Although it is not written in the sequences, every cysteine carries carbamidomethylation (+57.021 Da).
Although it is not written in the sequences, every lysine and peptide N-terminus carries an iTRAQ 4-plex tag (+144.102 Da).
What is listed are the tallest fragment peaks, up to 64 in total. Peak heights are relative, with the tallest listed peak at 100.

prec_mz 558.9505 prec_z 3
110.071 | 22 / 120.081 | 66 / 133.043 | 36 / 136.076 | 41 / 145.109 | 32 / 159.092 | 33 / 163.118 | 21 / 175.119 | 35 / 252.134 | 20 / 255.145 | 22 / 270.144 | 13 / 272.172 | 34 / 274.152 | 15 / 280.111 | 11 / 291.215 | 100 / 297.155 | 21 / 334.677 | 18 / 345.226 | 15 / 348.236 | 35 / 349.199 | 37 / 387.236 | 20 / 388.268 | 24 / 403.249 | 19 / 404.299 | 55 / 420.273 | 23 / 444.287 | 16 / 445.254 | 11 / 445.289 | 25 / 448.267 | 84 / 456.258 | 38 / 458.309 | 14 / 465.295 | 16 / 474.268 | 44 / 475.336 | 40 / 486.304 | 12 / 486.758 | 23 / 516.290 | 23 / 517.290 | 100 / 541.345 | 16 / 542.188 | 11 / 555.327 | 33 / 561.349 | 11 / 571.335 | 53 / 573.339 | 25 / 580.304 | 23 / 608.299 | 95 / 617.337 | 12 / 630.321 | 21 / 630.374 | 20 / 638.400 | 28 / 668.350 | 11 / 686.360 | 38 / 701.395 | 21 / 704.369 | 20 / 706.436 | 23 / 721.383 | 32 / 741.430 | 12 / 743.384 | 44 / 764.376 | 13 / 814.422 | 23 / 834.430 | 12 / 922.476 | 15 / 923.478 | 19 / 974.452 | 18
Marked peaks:
133.04 → imm. C(cam)
145.11 → intact tag
159.09 → imm. W
175.12 → y1+
255.15 → y2-NH3+
272.17 → y2+
274.15 → b1+
334.68 → y5-H2O++
387.24 → b2+
456.26 → b3-H2O+
474.27 → b3+
555.33 → b4-H2O+
571.34 → y4+
573.34 → b4+
668.35 → y5-H2O+
686.36 → y5+
701.40 → b5+
743.38 → y6+
814.42 → y7+
974.45 → y8+
Suggested sequence: ELSVQCAGDWLPR (99%)
Formula: C70[13C]3H115N20[15N]O22S
Monoisotopic mass: 1673.8317 Da
Precursor mass error: -1.2 ppm
Matched intensity: 32%
Observed mass: 1673.830 Da
Residues whose order the peaks leave open: W10-L11

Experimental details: Sample species: Mus musculus. Sample conditions: material: sperm; itraq mix: Cmtm4 knockout and wild type. The protein sample was treated with trypsin for digestion. Which instrument? Q Exactive.